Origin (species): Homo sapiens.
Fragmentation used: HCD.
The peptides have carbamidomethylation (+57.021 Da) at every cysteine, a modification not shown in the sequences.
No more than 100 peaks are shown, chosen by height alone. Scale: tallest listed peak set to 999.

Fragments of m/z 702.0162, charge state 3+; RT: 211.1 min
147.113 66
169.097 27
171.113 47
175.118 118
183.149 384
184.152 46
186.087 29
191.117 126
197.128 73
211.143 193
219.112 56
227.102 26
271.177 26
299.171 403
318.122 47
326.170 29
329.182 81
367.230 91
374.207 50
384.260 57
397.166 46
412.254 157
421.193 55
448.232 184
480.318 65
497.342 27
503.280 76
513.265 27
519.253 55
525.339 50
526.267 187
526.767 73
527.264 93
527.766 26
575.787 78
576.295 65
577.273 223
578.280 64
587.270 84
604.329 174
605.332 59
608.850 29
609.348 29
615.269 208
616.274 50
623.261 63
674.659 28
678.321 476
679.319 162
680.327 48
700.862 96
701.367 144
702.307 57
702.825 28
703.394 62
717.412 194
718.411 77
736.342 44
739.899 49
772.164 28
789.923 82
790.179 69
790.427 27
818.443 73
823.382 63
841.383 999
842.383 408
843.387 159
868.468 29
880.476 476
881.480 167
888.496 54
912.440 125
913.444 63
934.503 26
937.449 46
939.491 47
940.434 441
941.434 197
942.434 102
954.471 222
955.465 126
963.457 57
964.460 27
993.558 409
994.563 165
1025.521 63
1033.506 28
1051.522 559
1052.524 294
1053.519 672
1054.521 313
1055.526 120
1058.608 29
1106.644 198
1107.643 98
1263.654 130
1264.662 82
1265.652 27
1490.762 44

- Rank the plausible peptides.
  AFVCHPEVLPIYTELCR [0.99]

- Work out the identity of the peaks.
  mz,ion
175.118,y1+
448.232,y3+
577.273,y4+
678.321,y5+
841.383,y6+
954.471,y7+
1051.522,y8+
526.267,y8++
219.112,b2+
615.269,b5+
940.434,b8+
1053.519,b9+
575.787,b10++
1263.654,b11+
318.122,y2-NH3+
823.382,y6-H2O+
937.449,y7-NH3+
1033.506,y8-H2O+
191.117,a2+
912.440,a8+
1025.521,a9+
1052.524,p++
183.149,int. LP-CO
211.143,int. LP
227.102,int. PE
326.170,int. PEV
374.207,int. PIY
397.166,int. VCH
184.152,int. LP-CO isotope
526.767,y8++ isotope
527.264,y8++ 2nd isotope
527.766,y8++ 3rd isotope
578.280,y4+ isotope
616.274,b5+ isotope
679.319,y5+ isotope
680.327,y5+ 2nd isotope
842.383,y6+ isotope
843.387,y6+ 2nd isotope
913.444,a8+ isotope
941.434,b8+ isotope
942.434,b8+ 2nd isotope
1054.521,b9+ isotope
1055.526,b9+ 2nd isotope
1264.662,b11+ isotope

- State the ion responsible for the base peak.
  The ion y6+ gives the peak at m/z 841.383; it corresponds to the last 6 residues (YTELCR), charge 1+.

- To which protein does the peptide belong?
  Sodium-coupled neutral amino acid transporter 5 (SLC38A5, Q8WUX1), residues 268 to 284.